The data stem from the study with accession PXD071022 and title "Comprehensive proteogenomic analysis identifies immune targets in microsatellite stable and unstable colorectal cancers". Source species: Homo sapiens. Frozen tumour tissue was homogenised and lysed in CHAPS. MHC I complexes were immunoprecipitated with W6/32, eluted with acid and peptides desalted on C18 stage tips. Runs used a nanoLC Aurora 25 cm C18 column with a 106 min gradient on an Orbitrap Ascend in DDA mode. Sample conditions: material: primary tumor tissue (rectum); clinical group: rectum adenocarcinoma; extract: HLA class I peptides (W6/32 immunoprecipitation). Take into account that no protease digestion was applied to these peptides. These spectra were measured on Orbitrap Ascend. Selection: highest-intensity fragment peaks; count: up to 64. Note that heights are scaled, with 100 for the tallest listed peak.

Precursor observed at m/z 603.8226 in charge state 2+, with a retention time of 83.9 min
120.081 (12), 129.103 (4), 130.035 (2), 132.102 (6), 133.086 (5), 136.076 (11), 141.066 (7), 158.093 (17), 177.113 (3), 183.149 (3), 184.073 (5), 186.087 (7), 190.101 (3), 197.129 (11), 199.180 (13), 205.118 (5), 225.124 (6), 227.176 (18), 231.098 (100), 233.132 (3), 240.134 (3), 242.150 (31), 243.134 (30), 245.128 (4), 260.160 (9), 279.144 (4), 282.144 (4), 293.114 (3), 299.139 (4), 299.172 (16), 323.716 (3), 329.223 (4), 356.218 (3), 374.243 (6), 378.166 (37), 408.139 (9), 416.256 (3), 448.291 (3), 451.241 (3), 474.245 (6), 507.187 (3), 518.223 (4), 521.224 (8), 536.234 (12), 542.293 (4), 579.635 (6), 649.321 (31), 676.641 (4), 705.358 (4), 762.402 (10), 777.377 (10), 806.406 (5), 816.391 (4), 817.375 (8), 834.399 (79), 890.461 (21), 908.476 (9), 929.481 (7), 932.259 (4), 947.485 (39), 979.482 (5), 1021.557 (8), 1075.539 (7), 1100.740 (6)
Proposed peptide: NAIKDYELQL 99%
Modified residues: none
Mass error: +1.2 ppm
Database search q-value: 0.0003
Protein: Plectin (PLEC, Q15149)
Protein's organism: Homo sapiens
Precursor neutral mass: 1205.631 Da
Peaks accounted for:
- y1 +L, 132.102
- y2 +Q, 260.160
- y7, 908.476
- y8 +I, 1021.557
- b2 +NA, 186.087
- b3 +I, 299.172
- b5 +KD, 542.293
- b6 +Y, 705.358
- b7 +E, 834.399
- b8 +L, 947.485
- b8++, 474.245
- b9 +Q, 1075.539
- y2-H2O, 242.150
- y2-NH3, 243.134
- y3-NH3, 356.218
- y7-H2O, 890.461
- b3-NH3, 282.144
- b7-H2O, 816.391
- b7-NH3, 817.375
- b8-H2O, 929.481
- a2, 158.093
- a7, 806.406
- int. YE, 293.114
- int. DYE, 408.139
- int. DYEL, 521.224
- int. KDYE, 536.234
- imm. Y, 136.076